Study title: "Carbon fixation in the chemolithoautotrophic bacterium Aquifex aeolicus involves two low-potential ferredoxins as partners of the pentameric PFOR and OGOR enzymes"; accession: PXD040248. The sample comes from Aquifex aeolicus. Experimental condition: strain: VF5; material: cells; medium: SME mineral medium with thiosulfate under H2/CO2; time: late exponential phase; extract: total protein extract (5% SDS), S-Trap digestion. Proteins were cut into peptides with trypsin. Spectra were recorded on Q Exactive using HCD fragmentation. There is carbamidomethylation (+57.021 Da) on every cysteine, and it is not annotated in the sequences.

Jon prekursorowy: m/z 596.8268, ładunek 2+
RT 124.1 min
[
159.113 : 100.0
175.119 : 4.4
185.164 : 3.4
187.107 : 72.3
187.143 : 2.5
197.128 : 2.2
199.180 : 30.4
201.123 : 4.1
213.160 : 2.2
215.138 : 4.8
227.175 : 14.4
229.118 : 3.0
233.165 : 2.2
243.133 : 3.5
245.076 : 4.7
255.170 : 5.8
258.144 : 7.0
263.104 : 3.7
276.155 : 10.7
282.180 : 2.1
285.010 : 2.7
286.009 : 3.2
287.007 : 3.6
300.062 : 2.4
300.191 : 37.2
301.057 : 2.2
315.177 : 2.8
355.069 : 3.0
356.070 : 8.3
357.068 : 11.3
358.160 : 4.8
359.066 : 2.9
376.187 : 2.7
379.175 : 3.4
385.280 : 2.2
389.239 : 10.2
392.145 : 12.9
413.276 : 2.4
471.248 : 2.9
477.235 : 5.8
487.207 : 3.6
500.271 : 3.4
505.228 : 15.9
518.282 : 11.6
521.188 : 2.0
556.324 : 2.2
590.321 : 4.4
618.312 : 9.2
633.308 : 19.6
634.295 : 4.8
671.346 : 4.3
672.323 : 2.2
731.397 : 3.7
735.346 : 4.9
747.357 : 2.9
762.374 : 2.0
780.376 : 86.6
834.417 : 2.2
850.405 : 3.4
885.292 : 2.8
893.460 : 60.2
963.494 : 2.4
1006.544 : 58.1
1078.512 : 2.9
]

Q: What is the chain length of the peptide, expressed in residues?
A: Residues: 10.

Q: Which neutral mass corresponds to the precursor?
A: Multiplying (m/z − 1.00728) by 2 gives a neutral mass of 1191.639 Da.

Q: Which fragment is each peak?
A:
159.113 a2
185.164 int VL-CO
187.107 b2
199.180 int LL-CO
213.160 int VL
215.138 int EI-CO
227.175 int LL
243.133 int EI
245.076 int DE
258.144 y2-H2O
263.104 int FD
276.155 y2
282.180 b3-H2O
300.191 b3
358.160 int DEI
376.187 int LFD
385.280 a4
389.239 y3
392.145 int FDE
413.276 b4
487.207 int DEIE
500.271 y4-H2O
505.228 int LFDE
518.282 y4
633.308 y5
780.376 y6
893.460 y7
1006.544 y8

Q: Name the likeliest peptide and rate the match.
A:
#1 SVLLFDEIEK, very strong, 99%

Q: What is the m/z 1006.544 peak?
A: The signal at m/z 1006.544 corresponds to y8, namely the last 8 residues (LLFDEIEK), charge 1+.

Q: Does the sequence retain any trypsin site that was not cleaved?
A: No missed cleavages.

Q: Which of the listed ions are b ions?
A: b2, b3 and b4.